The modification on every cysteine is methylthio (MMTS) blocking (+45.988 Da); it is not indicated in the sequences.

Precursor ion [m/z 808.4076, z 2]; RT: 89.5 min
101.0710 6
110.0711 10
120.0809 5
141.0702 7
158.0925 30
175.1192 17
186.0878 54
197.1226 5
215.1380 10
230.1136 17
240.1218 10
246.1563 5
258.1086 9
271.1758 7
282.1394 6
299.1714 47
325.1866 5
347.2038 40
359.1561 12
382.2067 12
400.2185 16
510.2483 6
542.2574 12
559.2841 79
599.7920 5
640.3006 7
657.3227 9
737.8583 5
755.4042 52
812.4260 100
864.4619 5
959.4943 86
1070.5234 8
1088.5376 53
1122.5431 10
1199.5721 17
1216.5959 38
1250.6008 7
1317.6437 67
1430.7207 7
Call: NALTQEFGPVPDTAR [confident, 99%]
Mods: none | Molecular formula: C70H110N20O24 | Calculated mass: 1614.8002 Da | Mass error: +0.3 ppm | Bonds covered: 11 of 14 | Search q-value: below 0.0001 | Protein: Aconitate hydratase, mitochondrial (ACO2, Q8AYI3) | Protein positions: 636-650 | Protein's organism: Gallus gallus | Measured neutral mass: 1614.801 Da | Residues the ladder does not order: N1-A2, P9-V10, P11-D12
Peak assignments:
101.0710 6 imm(Q)
110.0711 10 ?
120.0809 5 imm(F)
141.0702 7 ?
158.0925 30 a2
175.1192 17 y1
186.0878 54 b2
197.1226 5 ?
215.1380 10 internal-LT
230.1136 17 internal-TQ
240.1218 10 ?
246.1563 5 y2
258.1086 9 internal-QE
271.1758 7 a3
282.1394 6 ?
299.1714 47 b3
325.1866 5 ?
347.2038 40 y3
359.1561 12 internal-TQE
382.2067 12 b4-H2O
400.2185 16 b4
510.2483 6 ?
542.2574 12 y5-NH3
559.2841 79 y5
599.7920 5 y11-H2O 2+
640.3006 7 ?
657.3227 9 b6
737.8583 5 ?
755.4042 52 y7
812.4260 100 y8
864.4619 5 ?
959.4943 86 y9
1070.5234 8 y10-H2O
1088.5376 53 y10
1122.5431 10 ?
1199.5721 17 y11-NH3
1216.5959 38 y11
1250.6008 7 ?
1317.6437 67 y12
1430.7207 7 y13

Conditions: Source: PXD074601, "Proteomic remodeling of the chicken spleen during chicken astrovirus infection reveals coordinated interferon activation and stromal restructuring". The sample under study is from Gallus gallus. Sample conditions: strain: specific-pathogen-free White Leghorn; material: spleen; time: 4 days post-infection. Proteolytic enzyme: trypsin. For these measurements the instrument was Q Exactive.